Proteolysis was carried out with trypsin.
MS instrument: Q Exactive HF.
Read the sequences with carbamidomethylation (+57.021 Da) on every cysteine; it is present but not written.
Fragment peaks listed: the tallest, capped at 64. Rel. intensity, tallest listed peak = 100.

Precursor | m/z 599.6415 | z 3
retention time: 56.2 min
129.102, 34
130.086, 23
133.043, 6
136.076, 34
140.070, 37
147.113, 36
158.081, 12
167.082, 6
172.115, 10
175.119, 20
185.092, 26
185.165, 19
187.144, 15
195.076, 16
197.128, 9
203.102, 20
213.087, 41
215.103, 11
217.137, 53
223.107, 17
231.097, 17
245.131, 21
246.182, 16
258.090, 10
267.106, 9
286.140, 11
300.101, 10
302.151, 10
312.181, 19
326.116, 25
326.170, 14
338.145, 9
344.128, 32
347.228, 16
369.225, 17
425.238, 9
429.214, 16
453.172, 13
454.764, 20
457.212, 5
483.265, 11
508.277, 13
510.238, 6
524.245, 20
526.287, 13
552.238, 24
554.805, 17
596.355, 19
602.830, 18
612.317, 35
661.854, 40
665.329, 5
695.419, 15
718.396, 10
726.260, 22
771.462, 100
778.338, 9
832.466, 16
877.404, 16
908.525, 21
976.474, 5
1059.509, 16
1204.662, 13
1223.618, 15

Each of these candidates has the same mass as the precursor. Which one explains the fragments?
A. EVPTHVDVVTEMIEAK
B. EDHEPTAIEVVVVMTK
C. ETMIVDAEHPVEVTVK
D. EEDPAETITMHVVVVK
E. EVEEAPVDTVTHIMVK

C, that is, ETMIVDAEHPVEVTVK.

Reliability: 99%
Matched peaks: 129.102 is y(1)-H2O | 130.086 is y(1)-NH3 | 147.113 is y(1) | 203.102 is a(2) | 213.087 is b(2)-H2O | 231.097 is b(2) | 246.182 is y(2) | 286.140 is internal-VDA | 326.170 is internal-PVE | 338.145 is internal-AEH | 344.128 is b(3)-H2O | 347.228 is y(3) | 425.238 is internal-PVEV | 453.172 is internal-DAEH | 454.764 is y(8)++ | 457.212 is b(4)-H2O | 526.287 is internal-PVEVT | 554.805 is y(10)++ | 612.317 is y(11)++ | 661.854 is y(12)++ | 718.396 is y(13)++ | 771.462 is y(7) | 908.525 is y(8) | 1223.618 is y(11)